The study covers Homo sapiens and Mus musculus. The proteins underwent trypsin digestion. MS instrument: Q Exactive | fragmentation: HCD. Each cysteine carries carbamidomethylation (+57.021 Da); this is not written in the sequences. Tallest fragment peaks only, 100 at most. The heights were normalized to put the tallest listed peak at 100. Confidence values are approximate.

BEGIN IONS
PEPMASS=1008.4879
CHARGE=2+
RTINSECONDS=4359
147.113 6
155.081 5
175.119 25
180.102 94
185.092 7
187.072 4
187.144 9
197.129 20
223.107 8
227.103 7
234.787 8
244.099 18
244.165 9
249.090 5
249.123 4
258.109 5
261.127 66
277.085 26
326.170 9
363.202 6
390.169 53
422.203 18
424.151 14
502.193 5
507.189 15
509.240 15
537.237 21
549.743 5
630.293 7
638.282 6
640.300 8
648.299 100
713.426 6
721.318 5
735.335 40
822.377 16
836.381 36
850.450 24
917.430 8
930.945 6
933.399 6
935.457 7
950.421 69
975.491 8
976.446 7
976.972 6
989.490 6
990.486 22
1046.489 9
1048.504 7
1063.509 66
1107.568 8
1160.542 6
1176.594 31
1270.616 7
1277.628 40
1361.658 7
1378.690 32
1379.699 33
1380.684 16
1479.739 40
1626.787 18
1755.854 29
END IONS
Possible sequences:
* IM(ox)EFTTTLLNTSPEGW(diox)K | 0.90
Mods: oxidation on M2 and dioxidation on W16
Elemental formula: C89H138N20O31S
Cleavages seen: 13 of 16
Protein match: DNA-dependent protein kinase catalytic subunit (PRKDC, P78527)
Position in protein: 1341-1357
Taxon: Homo sapiens
Measured neutral mass: 2014.961 Da
Peak assignments: 648.299 (y5), 950.421 (y8), 1063.509 (y9), 261.127 (b2), 390.169 (b3), 735.335 (y6), 1277.628 (y11), 1479.739 (y13), 836.381 (y7), 1379.699 (y12 iso1), 1378.690 (y12), 1176.594 (y10), 1755.854 (y15), 277.085 (internal M(ox)E), 537.237 (b4), 197.129 (b2-CH4SO), 1626.787 (y14), 422.203 (y3), 822.377 (b7-H2O), 509.240 (a4), 424.151 (internal M(ox)EF), 326.170 (b3-CH4SO), 1046.489 (y9-NH3), 1361.658 (y12-NH3), 227.103 (internal PE), 630.293 (y5-H2O), 185.092 (internal SP), 935.457 (b8-H2O), 147.113 (y1), 933.399 (y8-NH3), 638.282 (b5), 721.318 (b6-H2O), 249.090 (internal M(ox)E-CO), 502.193 (internal PEGW(diox)), 249.123 (internal FT), 187.072 (internal EG)